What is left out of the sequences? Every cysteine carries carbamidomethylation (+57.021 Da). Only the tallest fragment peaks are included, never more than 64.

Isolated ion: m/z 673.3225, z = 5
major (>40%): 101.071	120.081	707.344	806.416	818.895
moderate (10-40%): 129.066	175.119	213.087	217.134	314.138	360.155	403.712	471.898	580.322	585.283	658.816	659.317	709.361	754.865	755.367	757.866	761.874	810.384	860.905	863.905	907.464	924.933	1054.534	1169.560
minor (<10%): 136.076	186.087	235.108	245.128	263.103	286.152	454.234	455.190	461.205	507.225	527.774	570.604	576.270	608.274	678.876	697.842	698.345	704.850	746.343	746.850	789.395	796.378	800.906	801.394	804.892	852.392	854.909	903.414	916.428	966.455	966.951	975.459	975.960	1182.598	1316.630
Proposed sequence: GAGGALFVHRDTPENNPDTPFDFTPENYKR
Reliability: 0.99
Lower-ranked matches: none
Modifications: none | Molecular formula: C149H216N42O48 | Mass error: +0.3 ppm | Intensity explained: 86% | Bonds covered: 16 of 29 | Protein: NADH dehydrogenase [ubiquinone] flavoprotein 2, mitochondrial (NDUFV2, P19404) | Precursor neutral mass: 3361.576 Da | Residues whose order the peaks leave open: G1-A2, G4-T12, P13-E14, P17-D18, N27-K29
Fragment assignments: a2 = 101.07, imm. F = 120.08, b2 = 129.07, imm. Y = 136.08, y1 = 175.12, b3 = 186.09, PD internal = 213.09, PF-CO internal = 217.13, FD-CO internal = 235.11, PF internal = 245.13, FD internal = 263.10, PFD internal = 360.16, y6^2+ = 403.71, y7^2+ = 454.23, PENN internal = 455.19, DTPF internal = 461.21, y11^3+ = 471.90, PFDF internal = 507.23, y8^2+ = 527.77, y14^3+ = 576.27, y4 = 580.32, y9^2+ = 585.28, PFDFT internal = 608.27, y10^2+ = 658.82, y10^2+ isotope = 659.32, y11-H2O^2+ = 698.35, b14^2+ = 704.85, y11^2+ = 707.34, y5 = 709.36, y12^2+ = 757.87, b15^2+ = 761.87, y6-NH3 = 789.40, y6 = 806.42, b16-NH3^2+ = 810.38, b16^2+ = 818.90, y14-H2O^2+ = 854.91, y14^2+ = 863.91, y7 = 907.46, b18-NH3^2+ = 916.43, b18^2+ = 924.93, b19-NH3^2+ = 966.95, b19^2+ = 975.46, b19^2+ isotope = 975.96, y8 = 1054.53, y9 = 1169.56, b12 = 1182.60, y10 = 1316.63

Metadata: Sample species: Homo sapiens. The fragments were produced by HCD.